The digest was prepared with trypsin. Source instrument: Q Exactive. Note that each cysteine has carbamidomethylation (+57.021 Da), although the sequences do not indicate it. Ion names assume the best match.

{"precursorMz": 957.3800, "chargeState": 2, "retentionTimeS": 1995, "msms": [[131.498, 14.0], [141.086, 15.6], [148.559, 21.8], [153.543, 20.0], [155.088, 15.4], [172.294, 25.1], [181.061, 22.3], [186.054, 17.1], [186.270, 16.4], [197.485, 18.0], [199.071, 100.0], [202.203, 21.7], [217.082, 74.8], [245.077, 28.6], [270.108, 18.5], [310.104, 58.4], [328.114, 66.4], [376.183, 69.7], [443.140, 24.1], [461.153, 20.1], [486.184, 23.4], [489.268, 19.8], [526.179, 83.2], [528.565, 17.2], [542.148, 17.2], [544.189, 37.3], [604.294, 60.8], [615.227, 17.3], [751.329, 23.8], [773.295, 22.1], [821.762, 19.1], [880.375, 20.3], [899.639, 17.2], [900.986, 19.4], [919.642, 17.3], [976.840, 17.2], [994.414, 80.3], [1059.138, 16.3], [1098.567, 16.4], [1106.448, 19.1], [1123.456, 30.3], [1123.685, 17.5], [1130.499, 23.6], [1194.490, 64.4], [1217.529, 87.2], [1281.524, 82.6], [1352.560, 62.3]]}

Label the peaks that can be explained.
199.071 (b2-H2O), 1217.529 (y11-CH4SO), 1281.524 (y11), 994.414 (y8), 217.082 (b2), 376.183 (y3), 328.114 (b3-H2O), 1194.490 (y10), 1352.560 (y12), 604.294 (y5), 544.189 (b5-H2O), 1123.456 (y9), 245.077 (ED internal), 443.140 (b4-H2O), 751.329 (y6), 1130.499 (y10-CH4SO), 773.295 (b8-H2O), 880.375 (y7), 461.153 (b4), 489.268 (y4), 615.227 (b6-H2O)

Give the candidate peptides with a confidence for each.
ESEDTASAENEM[+15.9949]DLNDK
Conf.: 99%

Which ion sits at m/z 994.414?
Peak at m/z 994.414, assigned y8: the last 8 residues (NEMDLNDK), charge 1+.

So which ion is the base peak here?
m/z 199.071 represents b2-H2O, namely the first 2 residues (ES), charge 1+ after loss of water.

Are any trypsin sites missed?
None were missed.